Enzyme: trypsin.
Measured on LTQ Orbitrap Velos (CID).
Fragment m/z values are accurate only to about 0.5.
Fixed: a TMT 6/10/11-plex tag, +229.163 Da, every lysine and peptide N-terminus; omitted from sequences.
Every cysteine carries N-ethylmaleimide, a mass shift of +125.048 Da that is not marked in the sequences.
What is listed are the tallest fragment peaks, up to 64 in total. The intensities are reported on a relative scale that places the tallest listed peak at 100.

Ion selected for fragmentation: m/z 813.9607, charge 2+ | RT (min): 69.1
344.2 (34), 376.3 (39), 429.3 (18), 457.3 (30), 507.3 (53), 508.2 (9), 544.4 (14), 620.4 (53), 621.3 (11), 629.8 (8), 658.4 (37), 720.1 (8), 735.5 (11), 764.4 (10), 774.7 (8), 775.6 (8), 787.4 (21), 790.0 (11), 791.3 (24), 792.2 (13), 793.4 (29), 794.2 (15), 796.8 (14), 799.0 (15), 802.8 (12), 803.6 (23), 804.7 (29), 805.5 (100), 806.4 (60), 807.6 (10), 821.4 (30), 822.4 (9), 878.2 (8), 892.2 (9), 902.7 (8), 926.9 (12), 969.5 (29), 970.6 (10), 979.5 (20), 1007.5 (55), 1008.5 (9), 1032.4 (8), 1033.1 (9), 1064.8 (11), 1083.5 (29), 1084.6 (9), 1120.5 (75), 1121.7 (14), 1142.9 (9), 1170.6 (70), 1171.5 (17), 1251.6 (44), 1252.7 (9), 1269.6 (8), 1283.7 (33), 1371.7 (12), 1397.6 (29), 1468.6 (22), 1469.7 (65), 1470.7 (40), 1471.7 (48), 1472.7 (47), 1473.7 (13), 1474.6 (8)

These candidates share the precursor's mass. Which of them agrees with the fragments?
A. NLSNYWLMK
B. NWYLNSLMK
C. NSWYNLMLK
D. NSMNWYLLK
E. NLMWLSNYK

A
Compare the matched b and y ions: 16 for A, 10 for B, 6 for C, 4 for D and 7 for E.

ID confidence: confident
Fragment annotation:
344.2  b1
376.3  y1
429.3  a2
457.3  b2
507.3  y2
508.2  y2 13C
544.4  b3
620.4  y3
621.3  y3 13C
658.4  b4
793.4  a5
821.4  b5
822.4  b5 13C
969.5  y5
970.6  y5 13C
979.5  a6
1007.5  b6
1008.5  b6 13C
1083.5  y6
1084.6  y6 13C
1120.5  b7
1121.7  b7 13C
1170.6  y7
1171.5  y7 13C
1251.6  b8
1252.7  b8 13C
1283.7  y8